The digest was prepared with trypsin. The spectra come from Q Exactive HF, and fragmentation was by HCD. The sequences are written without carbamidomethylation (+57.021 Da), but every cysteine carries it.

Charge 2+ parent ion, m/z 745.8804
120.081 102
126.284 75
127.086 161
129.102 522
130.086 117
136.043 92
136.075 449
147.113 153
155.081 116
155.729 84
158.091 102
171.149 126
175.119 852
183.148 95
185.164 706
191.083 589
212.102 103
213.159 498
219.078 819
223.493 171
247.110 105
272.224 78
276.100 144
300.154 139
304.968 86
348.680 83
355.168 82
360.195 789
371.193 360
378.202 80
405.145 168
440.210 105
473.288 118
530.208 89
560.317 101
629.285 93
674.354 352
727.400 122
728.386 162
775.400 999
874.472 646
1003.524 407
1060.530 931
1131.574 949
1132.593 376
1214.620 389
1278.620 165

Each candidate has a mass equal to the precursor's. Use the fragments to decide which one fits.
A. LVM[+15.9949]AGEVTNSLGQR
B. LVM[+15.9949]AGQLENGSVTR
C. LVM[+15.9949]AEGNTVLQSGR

Option: A; peptide: LVM[+15.9949]AGEVTNSLGQR.

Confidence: high, 99%
Ion assignments: y7 775.40, b11 1131.57, y10 1060.53, y1 175.12, internal M[+15.9949]A 219.08, b3 360.20, a2 185.16, y8 874.47, internal M[+15.9949]A-CO 191.08, b2 213.16, y9 1003.52, y12-CH4SO 1214.62, y6 674.35, internal M[+15.9949]AGE 405.15, y12 1278.62, internal M[+15.9949]AG 276.10, y4 473.29, internal VM[+15.9949] 247.11, y1-NH3 158.09, y5 560.32